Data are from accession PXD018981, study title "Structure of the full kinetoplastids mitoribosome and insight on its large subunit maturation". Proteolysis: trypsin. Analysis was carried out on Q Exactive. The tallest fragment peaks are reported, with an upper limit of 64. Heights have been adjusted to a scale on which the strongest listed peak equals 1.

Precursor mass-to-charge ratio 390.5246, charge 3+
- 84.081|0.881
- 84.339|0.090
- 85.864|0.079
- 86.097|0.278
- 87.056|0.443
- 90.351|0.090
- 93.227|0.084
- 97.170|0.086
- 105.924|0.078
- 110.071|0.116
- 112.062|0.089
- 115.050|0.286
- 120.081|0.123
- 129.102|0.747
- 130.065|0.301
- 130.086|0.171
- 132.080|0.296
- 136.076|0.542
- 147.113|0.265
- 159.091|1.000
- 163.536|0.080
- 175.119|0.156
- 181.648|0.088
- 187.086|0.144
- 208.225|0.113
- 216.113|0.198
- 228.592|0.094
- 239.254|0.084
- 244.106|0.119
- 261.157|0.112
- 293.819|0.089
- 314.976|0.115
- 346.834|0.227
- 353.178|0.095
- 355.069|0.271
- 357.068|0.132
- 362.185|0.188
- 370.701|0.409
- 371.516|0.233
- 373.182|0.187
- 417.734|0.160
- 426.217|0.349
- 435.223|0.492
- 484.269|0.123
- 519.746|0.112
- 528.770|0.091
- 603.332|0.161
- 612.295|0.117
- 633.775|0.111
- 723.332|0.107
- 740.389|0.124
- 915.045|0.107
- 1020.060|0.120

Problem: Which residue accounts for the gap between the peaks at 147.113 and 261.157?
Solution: The gap comes to 114.044. The residue that fits is asparagine (N), residue mass 114.043.

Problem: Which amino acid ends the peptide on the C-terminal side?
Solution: Lysine, written K.

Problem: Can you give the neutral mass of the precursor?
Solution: Taking the proton mass 1.00728 off the m/z and then multiplying by 3 gives 1168.552 Da.

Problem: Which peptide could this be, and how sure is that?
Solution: GGWEHRWNK
Chance of being right: 0.99
Not ruled out: none close

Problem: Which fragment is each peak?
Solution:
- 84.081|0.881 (immonium K-NH3)
- 84.339|0.090 (?)
- 85.864|0.079 (?)
- 86.097|0.278 (?)
- 87.056|0.443 (a2)
- 90.351|0.090 (?)
- 93.227|0.084 (?)
- 97.170|0.086 (?)
- 105.924|0.078 (?)
- 110.071|0.116 (immonium H)
- 112.062|0.089 (?)
- 115.050|0.286 (b2)
- 120.081|0.123 (?)
- 129.102|0.747 (y1-H2O)
- 130.065|0.301 (?)
- 130.086|0.171 (y1-NH3)
- 132.080|0.296 (?)
- 136.076|0.542 (?)
- 147.113|0.265 (y1)
- 159.091|1.000 (immonium W)
- 163.536|0.080 (?)
- 175.119|0.156 (?)
- 181.648|0.088 (?)
- 187.086|0.144 (?)
- 208.225|0.113 (?)
- 216.113|0.198 (?)
- 228.592|0.094 (?)
- 239.254|0.084 (?)
- 244.106|0.119 (?)
- 261.157|0.112 (y2)
- 293.819|0.089 (?)
- 314.976|0.115 (?)
- 346.834|0.227 (?)
- 353.178|0.095 (?)
- 355.069|0.271 (?)
- 357.068|0.132 (?)
- 362.185|0.188 (y5-NH3^2)
- 370.701|0.409 (y5^2)
- 371.516|0.233 (y8^3)
- 373.182|0.187 (?)
- 417.734|0.160 (?)
- 426.217|0.349 (y6-H2O^2)
- 435.223|0.492 (y6^2)
- 484.269|0.123 (?)
- 519.746|0.112 (y7-NH3^2)
- 528.770|0.091 (?)
- 603.332|0.161 (y4)
- 612.295|0.117 (?)
- 633.775|0.111 (?)
- 723.332|0.107 (b6)
- 740.389|0.124 (y5)
- 915.045|0.107 (?)
- 1020.060|0.120 (?)